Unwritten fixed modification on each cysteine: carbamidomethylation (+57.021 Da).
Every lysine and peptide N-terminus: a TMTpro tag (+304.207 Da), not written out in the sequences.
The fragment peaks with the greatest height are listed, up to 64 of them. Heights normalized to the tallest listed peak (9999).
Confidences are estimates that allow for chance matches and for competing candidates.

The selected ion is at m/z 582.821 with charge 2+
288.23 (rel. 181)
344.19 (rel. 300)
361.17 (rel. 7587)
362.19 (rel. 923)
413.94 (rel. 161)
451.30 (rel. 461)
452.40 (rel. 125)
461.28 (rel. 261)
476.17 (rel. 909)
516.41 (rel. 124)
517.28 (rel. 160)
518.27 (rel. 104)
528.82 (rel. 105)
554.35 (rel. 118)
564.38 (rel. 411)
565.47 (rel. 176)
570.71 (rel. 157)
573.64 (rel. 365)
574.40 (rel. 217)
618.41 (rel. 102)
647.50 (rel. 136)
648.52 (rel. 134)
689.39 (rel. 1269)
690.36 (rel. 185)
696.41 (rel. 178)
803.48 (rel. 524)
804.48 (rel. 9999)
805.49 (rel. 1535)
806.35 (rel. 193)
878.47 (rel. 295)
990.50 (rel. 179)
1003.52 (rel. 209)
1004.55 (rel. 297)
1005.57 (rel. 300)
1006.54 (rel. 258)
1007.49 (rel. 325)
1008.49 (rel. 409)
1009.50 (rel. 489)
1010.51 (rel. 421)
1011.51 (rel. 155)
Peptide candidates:
1. GVIN[+0.9840]DWR (99%)
Modified residues: deamidation on N4
Explained intensity: 78%
Cleavages seen: 5 of 6
Residues whose order the peaks leave open: I3-N4
Ions assigned:
* 344.19 = y2-NH3
* 361.17 = y2
* 362.19 = b1
* 461.28 = b2
* 476.17 = y3
* 689.39 = b4
* 690.36 = b4+i
* 803.48 = y6
* 804.48 = b5
* 805.49 = b5+i
* 990.50 = b6

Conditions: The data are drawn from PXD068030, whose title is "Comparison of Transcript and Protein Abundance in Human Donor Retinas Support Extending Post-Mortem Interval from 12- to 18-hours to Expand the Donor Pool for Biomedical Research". Derived from Homo sapiens. Sample conditions: material: retina (macular punch inferior to fovea); mixed in multiplex: post-mortem interval 12 h and 18 h, 7 donors; fraction: high pH fraction 21% acetonitrile. The enzyme used for digestion was trypsin. The spectra come from Orbitrap Eclipse, and fragmentation was by CID. MS2 resolution: low (0.5 m/z tolerance).